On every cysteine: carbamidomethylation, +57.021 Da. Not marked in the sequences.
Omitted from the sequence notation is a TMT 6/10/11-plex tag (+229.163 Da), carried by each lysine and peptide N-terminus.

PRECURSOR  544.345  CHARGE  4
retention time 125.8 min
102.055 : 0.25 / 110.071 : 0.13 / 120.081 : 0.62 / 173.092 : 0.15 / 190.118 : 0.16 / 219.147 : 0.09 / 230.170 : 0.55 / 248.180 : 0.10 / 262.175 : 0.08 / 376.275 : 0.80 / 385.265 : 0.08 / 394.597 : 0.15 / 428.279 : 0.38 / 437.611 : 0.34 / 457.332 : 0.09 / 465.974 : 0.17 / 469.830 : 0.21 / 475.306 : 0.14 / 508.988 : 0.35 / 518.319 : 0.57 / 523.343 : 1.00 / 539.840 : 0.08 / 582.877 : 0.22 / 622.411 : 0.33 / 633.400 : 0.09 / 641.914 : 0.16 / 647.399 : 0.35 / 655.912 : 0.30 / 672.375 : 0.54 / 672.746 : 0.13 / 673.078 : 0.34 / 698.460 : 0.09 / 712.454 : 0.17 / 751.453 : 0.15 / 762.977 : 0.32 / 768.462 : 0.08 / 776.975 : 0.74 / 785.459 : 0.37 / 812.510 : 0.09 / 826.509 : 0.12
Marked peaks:
- y_1 +K, 376.28
- y_2 +F, 523.34
- y_2 2+, 262.18
- y_3 +V, 622.41
- y_4 +E, 751.45
- b_6 3+, 394.60
- b_7 2+ +E, 655.91
- b_7 3+, 437.61
- b_8 2+ +L, 712.45
- b_8 3+, 475.31
- b_9 2+ +E, 776.98
- b_9 3+, 518.32
- b_10 2+ +V, 826.51
- y_11-H2O 2+, 785.46
- b_4-NH3 2+, 469.83
- b_6-NH3 2+, 582.88
- b_7-NH3 2+, 647.40
- b_9-NH3 2+, 768.46
- precursor-H2O 4+, 539.84
- imm(E), 102.06
- imm(F), 120.08
- whole tag, 230.17
Rank 1: KVLRPEELEVFK
How sure: very high
Bonds covered: 6 of 11
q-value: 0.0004
Source protein: Bifunctional methylenetetrahydrofolate dehydrogenase/cyclohydrolase, mitochondrial (Mthfd2, P18155)
Residues: 330-341
Organism: Mus musculus
Neutral mass: 2173.351 Da

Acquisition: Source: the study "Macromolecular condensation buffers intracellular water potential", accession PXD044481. Biological source: Mus musculus. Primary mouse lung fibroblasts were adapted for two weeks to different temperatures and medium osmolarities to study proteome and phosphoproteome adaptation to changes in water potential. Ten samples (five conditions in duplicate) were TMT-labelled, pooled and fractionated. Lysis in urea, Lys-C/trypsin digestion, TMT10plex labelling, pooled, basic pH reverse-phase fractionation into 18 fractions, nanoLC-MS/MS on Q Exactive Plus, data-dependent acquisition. The protease used was trypsin. Fragmentation = HCD.